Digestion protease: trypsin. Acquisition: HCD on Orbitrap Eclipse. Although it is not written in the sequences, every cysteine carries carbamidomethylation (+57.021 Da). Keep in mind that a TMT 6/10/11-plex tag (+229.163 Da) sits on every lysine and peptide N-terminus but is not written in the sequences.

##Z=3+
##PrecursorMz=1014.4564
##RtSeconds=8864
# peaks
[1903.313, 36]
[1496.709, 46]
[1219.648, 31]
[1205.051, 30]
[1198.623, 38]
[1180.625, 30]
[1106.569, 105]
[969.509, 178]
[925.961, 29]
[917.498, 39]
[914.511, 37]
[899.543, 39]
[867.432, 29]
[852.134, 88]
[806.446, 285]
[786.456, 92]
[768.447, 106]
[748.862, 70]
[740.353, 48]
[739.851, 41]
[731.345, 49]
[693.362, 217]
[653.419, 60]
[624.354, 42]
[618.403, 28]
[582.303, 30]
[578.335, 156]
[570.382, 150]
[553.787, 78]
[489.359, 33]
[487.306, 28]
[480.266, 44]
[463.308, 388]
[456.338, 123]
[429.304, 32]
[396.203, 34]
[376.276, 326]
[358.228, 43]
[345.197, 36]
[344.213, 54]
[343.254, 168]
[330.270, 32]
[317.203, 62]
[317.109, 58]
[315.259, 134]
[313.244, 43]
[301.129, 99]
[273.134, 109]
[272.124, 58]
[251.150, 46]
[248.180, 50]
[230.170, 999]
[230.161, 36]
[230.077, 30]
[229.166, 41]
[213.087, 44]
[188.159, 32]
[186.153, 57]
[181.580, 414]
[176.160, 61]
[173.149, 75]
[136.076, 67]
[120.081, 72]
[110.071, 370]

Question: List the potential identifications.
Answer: LLNTDLS[Phospho]NDS[Phospho]NDMIHYIDDSK (98%)

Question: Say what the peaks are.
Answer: {"110.071": "imm H", "136.076": "imm Y", "230.077": "int ND", "230.170": "whole tag", "251.150": "int IH", "273.134": "int HY-CO", "301.129": "int HY", "315.259": "a1", "343.254": "b1", "376.276": "y1", "456.338": "b2", "463.308": "y2", "553.787": "y7²⁺", "570.382": "b3", "578.335": "y3", "653.419": "b4-H2O", "693.362": "y4", "768.447": "b5-H2O", "786.456": "b5", "806.446": "y5", "899.543": "b6", "969.509": "y6", "1106.569": "y7", "1219.648": "y8"}

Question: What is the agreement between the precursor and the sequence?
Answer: m/z (calc) = 1014.4587; error = -2.3 ppm.

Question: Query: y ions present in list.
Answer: y1, y2, y3, y4, y5, y6, y7 and y8.

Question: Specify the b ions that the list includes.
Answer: b1, b2, b3, b5 and b6.

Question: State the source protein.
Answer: phosphatidylinositol 3-kinase (PF3D7_0515300, Q8I3V5), residues 1536 to 1556.